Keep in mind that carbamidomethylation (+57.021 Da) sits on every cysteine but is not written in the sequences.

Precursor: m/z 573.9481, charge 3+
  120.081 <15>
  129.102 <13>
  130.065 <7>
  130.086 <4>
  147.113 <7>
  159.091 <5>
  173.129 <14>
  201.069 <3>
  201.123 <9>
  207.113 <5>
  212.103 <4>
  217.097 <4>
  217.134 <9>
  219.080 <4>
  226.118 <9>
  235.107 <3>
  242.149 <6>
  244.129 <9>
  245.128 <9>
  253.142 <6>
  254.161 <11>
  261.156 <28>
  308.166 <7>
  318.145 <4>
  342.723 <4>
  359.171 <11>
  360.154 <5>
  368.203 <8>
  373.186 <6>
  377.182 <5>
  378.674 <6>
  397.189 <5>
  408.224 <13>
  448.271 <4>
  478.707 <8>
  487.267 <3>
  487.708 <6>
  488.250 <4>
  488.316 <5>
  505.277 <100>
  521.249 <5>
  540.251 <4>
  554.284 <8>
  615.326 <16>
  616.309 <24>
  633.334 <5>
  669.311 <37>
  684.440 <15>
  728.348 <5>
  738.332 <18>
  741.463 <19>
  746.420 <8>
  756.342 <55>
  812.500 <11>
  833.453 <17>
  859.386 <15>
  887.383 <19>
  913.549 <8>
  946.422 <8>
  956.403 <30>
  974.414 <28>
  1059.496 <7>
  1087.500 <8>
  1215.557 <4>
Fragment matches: 505.277 y4, 756.342 b6, 669.311 b5, 956.403 b8-H2O, 974.414 b8, 261.156 y2, 616.309 y5-NH3, 887.383 b7, 738.332 b6-H2O, 833.453 y7, 120.081 Imm-F, 859.386 a7, 173.129 int(SL-CO), 408.224 y3, 129.102 y1-H2O, 359.171 int(PFN), 254.161 b2, 201.123 int(SL), 226.118 int(QP), 217.134 int(PF-CO), 244.129 y2-NH3, 245.128 int(PF), 746.420 y6, 1087.500 b9, 478.707 b8-H2O++, 368.203 b3, 554.284 b4, 946.422 a8, 147.113 y1, 1059.496 a9, 378.674 b6++, 253.142 y4++, 487.708 b8++, 373.186 int(QPF), 242.149 int(LQ), 633.334 y5, 728.348 a6, 159.091 Imm-W, 130.086 y1-NH3, 488.250 y4-NH3, 212.103 int(PN), 1215.557 b10, 219.080 int(SM), 487.267 y4-H2O, 201.069 int(SM-H2O)
Best match: RPNWDSMSLQPFNK
P(correct): 99%
PTMs: none; Monoisotopic mass: 1718.8199 Da; Precursor mass error: +1.5 ppm; Cleavages seen: 12 of 13; Neutral mass: 1718.822 Da; Stretches of unproven order: R1-P2

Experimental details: The sample was digested using trypsin. Instrument for these spectra: Orbitrap Fusion.